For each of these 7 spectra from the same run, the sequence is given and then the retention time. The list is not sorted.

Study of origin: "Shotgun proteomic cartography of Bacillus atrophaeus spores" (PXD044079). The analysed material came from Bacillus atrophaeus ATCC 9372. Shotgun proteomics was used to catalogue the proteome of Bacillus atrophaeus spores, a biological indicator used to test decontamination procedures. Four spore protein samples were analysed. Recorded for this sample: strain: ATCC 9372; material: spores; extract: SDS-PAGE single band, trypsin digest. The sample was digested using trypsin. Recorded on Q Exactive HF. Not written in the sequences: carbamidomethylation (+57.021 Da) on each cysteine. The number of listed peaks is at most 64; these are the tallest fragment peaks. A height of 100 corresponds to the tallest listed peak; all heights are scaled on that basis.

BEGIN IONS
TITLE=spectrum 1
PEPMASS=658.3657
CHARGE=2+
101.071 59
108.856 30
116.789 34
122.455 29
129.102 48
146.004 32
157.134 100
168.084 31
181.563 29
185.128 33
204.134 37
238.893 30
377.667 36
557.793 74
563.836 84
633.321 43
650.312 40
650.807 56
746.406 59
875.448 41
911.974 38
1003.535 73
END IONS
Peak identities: [(101.071, "immonium Q"), (129.102, "y(1)-H2O+"), (157.134, "a(2)+"), (185.128, "b(2)+"), (204.134, "y(2)+"), (557.793, "y(10)-NH3++"), (633.321, "y(6)+"), (746.406, "y(7)+"), (875.448, "y(8)+"), (1003.535, "y(9)+")]
Best hit: AIQKELGDKEGK
Confidence: 0.99
Elution time: 15.5 minutes

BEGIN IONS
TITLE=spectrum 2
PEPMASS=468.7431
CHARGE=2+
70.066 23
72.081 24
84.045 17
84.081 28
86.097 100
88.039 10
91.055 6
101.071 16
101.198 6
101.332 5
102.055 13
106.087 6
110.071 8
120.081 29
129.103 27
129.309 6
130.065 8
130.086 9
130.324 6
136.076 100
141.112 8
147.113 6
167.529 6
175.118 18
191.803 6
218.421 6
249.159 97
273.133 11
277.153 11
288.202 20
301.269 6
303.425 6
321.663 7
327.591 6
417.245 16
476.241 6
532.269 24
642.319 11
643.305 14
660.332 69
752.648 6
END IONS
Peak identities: [(84.045, "immonium E-H2O"), (86.097, "immonium L/I"), (88.039, "immonium D"), (101.071, "immonium Q"), (102.055, "immonium E"), (136.076, "immonium Y"), (175.118, "y(1)+"), (249.159, "a(2)+"), (277.153, "b(2)+"), (288.202, "y(2)+"), (321.663, "y(5)-H2O++"), (417.245, "y(3)+"), (532.269, "y(4)+"), (642.319, "y(5)-H2O+"), (643.305, "y(5)-NH3+"), (660.332, "y(5)+")]
Best hit: YIQDELR
Confidence: 0.99
Elution time: 48.9 minutes

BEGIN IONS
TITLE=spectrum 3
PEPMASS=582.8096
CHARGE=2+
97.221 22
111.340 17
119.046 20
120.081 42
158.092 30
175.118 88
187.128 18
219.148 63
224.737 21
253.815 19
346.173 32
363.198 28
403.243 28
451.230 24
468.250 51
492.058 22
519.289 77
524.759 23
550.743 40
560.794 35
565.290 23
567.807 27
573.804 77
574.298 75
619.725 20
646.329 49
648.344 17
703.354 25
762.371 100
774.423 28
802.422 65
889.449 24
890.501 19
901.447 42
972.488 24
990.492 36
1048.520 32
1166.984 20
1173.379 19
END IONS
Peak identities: [(120.081, "immonium F"), (158.092, "y(1)-NH3+"), (175.118, "y(1)+"), (219.148, "a(2)+"), (346.173, "y(3)-NH3+"), (363.198, "y(3)+"), (403.243, "b(3)+"), (451.230, "y(8)-NH3++"), (519.289, "y(5)+"), (524.759, "y(9)-NH3++"), (573.804, "p-H2O++"), (574.298, "p-NH3++"), (646.329, "b(5)+"), (703.354, "b(6)+"), (762.371, "y(7)+"), (774.423, "a(7)+"), (802.422, "b(7)+"), (889.449, "b(8)+"), (901.447, "y(8)-NH3+"), (972.488, "b(9)-H2O+"), (990.492, "b(9)+"), (1048.520, "y(9)-NH3+")]
Best hit: VFRNEGVSTR
Confidence: 0.99
Elution time: 22.0 minutes

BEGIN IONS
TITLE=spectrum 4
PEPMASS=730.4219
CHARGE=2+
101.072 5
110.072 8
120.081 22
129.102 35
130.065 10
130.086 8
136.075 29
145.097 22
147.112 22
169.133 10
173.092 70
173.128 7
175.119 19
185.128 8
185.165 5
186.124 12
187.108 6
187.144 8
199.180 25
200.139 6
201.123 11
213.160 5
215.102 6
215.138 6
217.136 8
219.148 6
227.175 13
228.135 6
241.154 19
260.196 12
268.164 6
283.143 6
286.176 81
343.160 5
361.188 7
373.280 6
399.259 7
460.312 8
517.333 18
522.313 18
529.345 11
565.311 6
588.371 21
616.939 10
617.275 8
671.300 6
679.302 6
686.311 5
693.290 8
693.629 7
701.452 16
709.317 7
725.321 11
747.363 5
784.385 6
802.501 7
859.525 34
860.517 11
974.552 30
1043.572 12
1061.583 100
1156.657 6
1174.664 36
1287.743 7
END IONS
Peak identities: [(129.102, "y(1)-H2O+"), (130.086, "y(1)-NH3+"), (145.097, "a(2)+"), (147.112, "y(1)+"), (173.092, "b(2)+"), (173.128, "internal LS-CO"), (185.128, "internal AL"), (187.144, "internal TL-CO"), (199.180, "internal LL-CO"), (201.123, "internal LS"), (215.138, "internal TL"), (227.175, "internal LL"), (260.196, "y(2)+"), (268.164, "b(3)-H2O+"), (286.176, "b(3)+"), (373.280, "y(3)+"), (399.259, "b(4)+"), (460.312, "y(4)+"), (517.333, "y(5)+"), (588.371, "y(6)+"), (701.452, "y(7)+"), (802.501, "y(8)+"), (859.525, "y(9)+"), (974.552, "y(10)+"), (1043.572, "y(11)-H2O+"), (1061.583, "y(11)+"), (1156.657, "y(12)-H2O+"), (1174.664, "y(12)+"), (1287.743, "y(13)+")]
Best hit: TALLSDGTLAGSILK
Confidence: 0.99
Elution time: 107.8 minutes

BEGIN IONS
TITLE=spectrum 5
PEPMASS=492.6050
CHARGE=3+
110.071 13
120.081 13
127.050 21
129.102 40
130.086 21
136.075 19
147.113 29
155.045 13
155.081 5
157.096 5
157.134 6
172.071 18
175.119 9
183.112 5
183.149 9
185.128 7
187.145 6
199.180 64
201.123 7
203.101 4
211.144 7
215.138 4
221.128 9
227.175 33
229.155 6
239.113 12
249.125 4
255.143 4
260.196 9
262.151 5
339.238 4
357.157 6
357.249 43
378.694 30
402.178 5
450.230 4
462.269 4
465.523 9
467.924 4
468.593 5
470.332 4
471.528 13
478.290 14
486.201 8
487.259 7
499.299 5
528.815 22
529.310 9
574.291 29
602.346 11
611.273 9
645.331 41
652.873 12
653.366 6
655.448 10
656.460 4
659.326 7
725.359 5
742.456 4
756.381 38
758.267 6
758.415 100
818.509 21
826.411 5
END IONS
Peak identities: [(110.071, "immonium H"), (120.081, "immonium F"), (129.102, "y(1)-H2O+"), (130.086, "y(1)-NH3+"), (136.075, "immonium Y"), (147.113, "y(1)+"), (155.045, "b(2)-NH3+"), (172.071, "b(2)+"), (260.196, "y(2)+"), (339.238, "y(3)-H2O+"), (357.249, "y(3)+"), (402.178, "b(4)-H2O+"), (462.269, "internal YGKI"), (470.332, "y(4)+"), (478.290, "y(8)++"), (528.815, "y(9)++"), (602.346, "y(10)++"), (652.873, "y(11)++"), (655.448, "y(6)+"), (818.509, "y(7)+")]
Best hit: GNTFTHYGKIPLK
Confidence: 0.99
Elution time: 48.4 minutes

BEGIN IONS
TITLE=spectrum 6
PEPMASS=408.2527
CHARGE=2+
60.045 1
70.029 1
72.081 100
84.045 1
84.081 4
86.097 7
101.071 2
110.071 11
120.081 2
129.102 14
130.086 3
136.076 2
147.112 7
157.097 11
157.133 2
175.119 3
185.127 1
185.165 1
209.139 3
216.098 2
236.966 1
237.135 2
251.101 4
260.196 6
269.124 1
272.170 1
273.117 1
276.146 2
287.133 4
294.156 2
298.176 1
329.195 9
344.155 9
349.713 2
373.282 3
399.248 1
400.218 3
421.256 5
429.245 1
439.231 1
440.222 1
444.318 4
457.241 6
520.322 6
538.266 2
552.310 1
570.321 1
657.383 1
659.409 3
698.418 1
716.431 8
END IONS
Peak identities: [(60.045, "immonium S"), (72.081, "immonium V"), (84.045, "immonium Q-NH3"), (84.081, "immonium K-NH3"), (86.097, "immonium L/I"), (101.071, "immonium Q"), (129.102, "a(2)+"), (130.086, "y(1)-NH3+"), (147.112, "y(1)+"), (157.097, "b(2)+"), (157.133, "internal AI-CO"), (185.127, "internal AI"), (216.098, "internal SQ"), (260.196, "y(2)+"), (269.124, "internal SQA-H2O"), (273.117, "internal GSQ"), (287.133, "internal SQA"), (344.155, "internal GSQA"), (349.713, "y(7)-H2O++"), (373.282, "y(3)+"), (399.248, "p-H2O++"), (400.218, "internal SQAI"), (444.318, "y(4)+"), (659.409, "y(6)+"), (698.418, "y(7)-H2O+"), (716.431, "y(7)+")]
Best hit: VGSQAIIK
Confidence: 0.99
Elution time: 32.7 minutes

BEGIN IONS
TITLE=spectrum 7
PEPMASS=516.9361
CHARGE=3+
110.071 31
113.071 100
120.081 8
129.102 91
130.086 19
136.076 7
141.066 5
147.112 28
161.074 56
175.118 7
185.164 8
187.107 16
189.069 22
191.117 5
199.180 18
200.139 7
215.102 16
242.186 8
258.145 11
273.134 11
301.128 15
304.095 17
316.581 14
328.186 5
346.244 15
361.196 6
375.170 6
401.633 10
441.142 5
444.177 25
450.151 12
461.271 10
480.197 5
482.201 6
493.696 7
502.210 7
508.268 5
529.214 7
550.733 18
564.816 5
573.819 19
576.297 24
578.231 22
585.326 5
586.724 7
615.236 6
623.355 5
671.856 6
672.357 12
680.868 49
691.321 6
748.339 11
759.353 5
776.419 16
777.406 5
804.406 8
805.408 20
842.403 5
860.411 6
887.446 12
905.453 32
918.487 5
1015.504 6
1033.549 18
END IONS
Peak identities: [(129.102, "y(1)-H2O+"), (130.086, "y(1)-NH3+"), (147.112, "y(1)+"), (161.074, "a(2)+"), (189.069, "b(2)+"), (304.095, "b(3)+"), (328.186, "internal DVI"), (346.244, "y(3)+"), (461.271, "y(4)+"), (508.268, "y(9)-H2O++"), (564.816, "y(10)-H2O++"), (573.819, "y(10)++"), (576.297, "y(5)+"), (623.355, "y(11)++"), (671.856, "y(12)-H2O++"), (672.357, "y(6)-NH3+"), (680.868, "y(12)++"), (776.419, "y(7)+"), (842.403, "b(8)-H2O+"), (860.411, "b(8)+"), (887.446, "y(8)-H2O+"), (905.453, "y(8)+"), (1033.549, "y(9)+")]
Best hit: GMDVIKESIDDAKK
Confidence: 0.99
Elution time: 56.8 minutes